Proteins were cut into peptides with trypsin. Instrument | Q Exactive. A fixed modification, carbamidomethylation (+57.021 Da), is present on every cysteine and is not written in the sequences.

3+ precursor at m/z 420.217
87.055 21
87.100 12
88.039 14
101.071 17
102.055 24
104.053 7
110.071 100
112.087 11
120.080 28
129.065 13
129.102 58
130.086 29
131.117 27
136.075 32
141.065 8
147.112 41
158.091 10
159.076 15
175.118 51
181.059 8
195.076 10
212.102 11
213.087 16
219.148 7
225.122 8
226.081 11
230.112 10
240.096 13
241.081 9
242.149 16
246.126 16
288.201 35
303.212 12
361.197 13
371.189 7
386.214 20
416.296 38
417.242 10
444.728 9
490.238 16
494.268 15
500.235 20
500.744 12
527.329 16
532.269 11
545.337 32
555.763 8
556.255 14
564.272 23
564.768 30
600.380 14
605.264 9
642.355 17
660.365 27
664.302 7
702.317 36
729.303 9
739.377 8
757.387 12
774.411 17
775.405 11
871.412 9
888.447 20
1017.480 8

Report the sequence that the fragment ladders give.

Precursor (3+) at m/z 420.217: neutral mass 1257.629 Da.

The y-ion series, read from the C-terminus, with a start of 19.018 (water plus a proton):
y1 147.112: +128.094 = K
y2 303.212: +156.100 = R
y3 416.296: +113.084 = L/I
y4 545.337: +129.041 = E
y5 660.365: +115.028 = D
y6 774.411: +114.046 = N
y7 888.447: +114.036 = N
Subtract the last y ion from the whole peptide (MH+): 370.19 = residues not identified by this step

b-ion ladder, read starting at the N-terminus, from a single proton (1.007):
b2 242.149: +241.142 = perhaps L/I + Q (order unknown)
b3 371.189: +129.040 = E

Result: [241.142 Da]ENNDELRK, incomplete where a mass is shown. L is written for L/I.

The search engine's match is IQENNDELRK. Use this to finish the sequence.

Gap 241.142 -> IQ (241.143)
The peptide's calculated mass is 1257.631 Da.

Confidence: 99%
Fragment ions:
mz,ion
87.055,immonium N
88.039,immonium D
101.071,immonium Q
102.055,immonium E
112.087,immonium R-NH3
129.102,y1-H2O
130.086,y1-NH3
147.112,y1
225.122,b2-NH3
242.149,b2
303.212,y2
371.189,b3
416.296,y3
444.728,y7^2
527.329,y4-H2O
545.337,y4
564.272,y9-H2O^2
564.768,y9-NH3^2
642.355,y5-H2O
660.365,y5
757.387,y6-NH3
774.411,y6
888.447,y7